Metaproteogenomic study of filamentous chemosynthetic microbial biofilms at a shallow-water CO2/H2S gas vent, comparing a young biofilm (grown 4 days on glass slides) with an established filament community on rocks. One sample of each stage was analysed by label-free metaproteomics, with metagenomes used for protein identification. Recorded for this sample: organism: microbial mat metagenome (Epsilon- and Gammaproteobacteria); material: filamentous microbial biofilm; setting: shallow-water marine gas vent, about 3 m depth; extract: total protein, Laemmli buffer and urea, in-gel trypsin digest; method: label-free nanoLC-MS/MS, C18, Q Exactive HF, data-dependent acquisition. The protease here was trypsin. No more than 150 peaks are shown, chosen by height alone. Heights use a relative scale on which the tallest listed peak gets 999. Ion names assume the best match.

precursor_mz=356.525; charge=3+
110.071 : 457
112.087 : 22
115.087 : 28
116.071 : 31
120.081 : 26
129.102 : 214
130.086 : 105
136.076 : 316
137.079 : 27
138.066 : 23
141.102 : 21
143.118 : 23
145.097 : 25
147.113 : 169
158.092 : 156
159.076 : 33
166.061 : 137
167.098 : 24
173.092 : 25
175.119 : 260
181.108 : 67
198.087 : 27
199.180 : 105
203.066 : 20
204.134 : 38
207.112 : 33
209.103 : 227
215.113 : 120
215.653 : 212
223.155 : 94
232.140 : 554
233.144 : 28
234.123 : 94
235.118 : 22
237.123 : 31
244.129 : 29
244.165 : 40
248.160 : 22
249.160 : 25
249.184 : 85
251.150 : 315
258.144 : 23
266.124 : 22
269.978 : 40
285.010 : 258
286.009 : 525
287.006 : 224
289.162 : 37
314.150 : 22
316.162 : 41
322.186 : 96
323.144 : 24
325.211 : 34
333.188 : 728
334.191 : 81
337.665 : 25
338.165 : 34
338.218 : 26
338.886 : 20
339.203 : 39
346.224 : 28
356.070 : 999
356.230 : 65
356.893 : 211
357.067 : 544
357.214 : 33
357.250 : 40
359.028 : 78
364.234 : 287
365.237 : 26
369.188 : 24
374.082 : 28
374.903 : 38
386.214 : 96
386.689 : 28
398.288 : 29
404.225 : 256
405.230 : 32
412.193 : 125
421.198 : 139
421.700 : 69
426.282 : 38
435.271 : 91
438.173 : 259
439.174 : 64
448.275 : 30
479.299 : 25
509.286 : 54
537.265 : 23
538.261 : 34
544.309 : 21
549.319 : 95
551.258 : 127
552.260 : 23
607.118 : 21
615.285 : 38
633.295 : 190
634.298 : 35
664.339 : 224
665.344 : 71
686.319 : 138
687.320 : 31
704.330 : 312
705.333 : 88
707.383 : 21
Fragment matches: [(175.119, "y1 +R"), (232.140, "y2 +G"), (333.188, "y3 +T"), (167.098, "y3^2"), (404.225, "y4 +A"), (633.295, "y7 +GGD"), (704.330, "y8 +A"), (421.198, "y9^2 +H"), (364.234, "b3 +IIH"), (435.271, "b4 +A"), (549.319, "b6 +GG"), (664.339, "b7 +D"), (158.092, "y1-17"), (215.113, "y2-17"), (316.162, "y3-17"), (386.214, "y4-18"), (615.285, "y7-18"), (686.319, "y8-18"), (412.193, "y9-18^2"), (346.224, "b3-18"), (199.180, "a2"), (145.097, "internal-AT-28"), (159.076, "internal-TG"), (173.092, "internal-AT"), (181.108, "internal-HA-28"), (209.103, "internal-HA"), (223.155, "internal-IH-28"), (251.150, "internal-IH"), (266.124, "internal-HAG"), (322.186, "internal-IHA"), (323.144, "internal-HAGG"), (110.071, "H immonium"), (112.087, "R-17 immonium"), (233.144, "y2+i"), (334.191, "y3+i"), (365.237, "b3+i"), (405.230, "y4+i"), (421.700, "y9^2+i"), (634.298, "y7+i"), (665.344, "b7+i"), (687.320, "y8-18+i"), (705.333, "y8+i")]
Shortlist: {"IIHAGGDATGR": "50%", "ILHAGGDATGR": "50%"}
These differ only by I and L, which have the same mass.
Observed mass: 1066.553 Da